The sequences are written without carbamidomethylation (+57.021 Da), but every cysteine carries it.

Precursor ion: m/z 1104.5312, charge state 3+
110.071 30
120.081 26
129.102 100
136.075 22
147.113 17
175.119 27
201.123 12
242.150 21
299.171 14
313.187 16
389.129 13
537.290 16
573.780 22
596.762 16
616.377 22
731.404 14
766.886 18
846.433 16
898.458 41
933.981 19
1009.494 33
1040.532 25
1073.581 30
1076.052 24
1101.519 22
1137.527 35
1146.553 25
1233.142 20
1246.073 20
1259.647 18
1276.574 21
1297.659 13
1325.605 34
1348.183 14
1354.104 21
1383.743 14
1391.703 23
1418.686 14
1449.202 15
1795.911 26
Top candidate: AASGEDSTEEALAAAAAPWEGGPVPGVDRSPFAK, 0.60; else another sequence or form, 0.40
Observed mass: 3310.572 Da
Assignments:
y1: 147.113
y10: 1073.581
y10^2: 537.290
y14: 1383.743
y17: 1795.911
y17^2: 898.458
y18^2: 933.981
y21^2: 1040.532
y22^2: 1076.052
y1-H2O: 129.102
y2-NH3: 201.123
SGED internal: 389.129
F immonium: 120.081

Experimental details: Sample species: Homo sapiens. Cleavage enzyme: trypsin. Dissociation method: HCD.